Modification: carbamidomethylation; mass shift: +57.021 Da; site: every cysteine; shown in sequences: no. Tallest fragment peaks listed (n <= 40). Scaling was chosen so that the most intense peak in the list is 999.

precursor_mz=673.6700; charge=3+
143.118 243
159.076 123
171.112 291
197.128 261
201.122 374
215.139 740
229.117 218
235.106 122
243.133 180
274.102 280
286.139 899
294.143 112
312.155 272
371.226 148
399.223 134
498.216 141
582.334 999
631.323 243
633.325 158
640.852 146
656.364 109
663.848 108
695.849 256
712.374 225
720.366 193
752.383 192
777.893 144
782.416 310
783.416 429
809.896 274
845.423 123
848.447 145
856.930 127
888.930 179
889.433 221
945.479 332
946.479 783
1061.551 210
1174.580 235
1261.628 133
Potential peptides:
* ELSADLEAEGGVKSPEM(ox)LK 0.99
Formula: C85H143N21O33S; Precursor mass error: +0.2 ppm; Bonds covered: 11 of 18; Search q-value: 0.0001; Source protein: Nephrocystin 3-like N-terminal domain-containing protein (ASPBRDRAFT_162737, A0A1L9U5M6); Location: 988-1006; Neutral mass: 2017.988 Da; Residues the ladder does not order: A8-E9, G10-V12, P15-K19
Fragment matches:
a2	215.14
b2	243.13
int SAD	274.10
b3-18	312.16
b5-18	498.22
y12(2+)	631.32
y5	633.33
y13-64(2+)	663.85
y13(2+)	695.85
y6	720.37
y14(2+)	752.38
y15(2+)	809.90
y16(2+)	845.42
y7	848.45
y17-64(2+)	856.93
y17(2+)	888.93
y17(2+) 13C	889.43
y18(2+)	945.48
y10	1061.55
y12	1261.63

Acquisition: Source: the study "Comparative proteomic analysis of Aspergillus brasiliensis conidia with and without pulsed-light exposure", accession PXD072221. Species of origin: Aspergillus brasiliensis CBS 101740. Conditions of this sample: strain: CBS 101740; material: conidia; treatment: pulsed light; dose: 1.24 J/cm2. enzyme=trypsin. Mass spectrometer used: Q Exactive HF.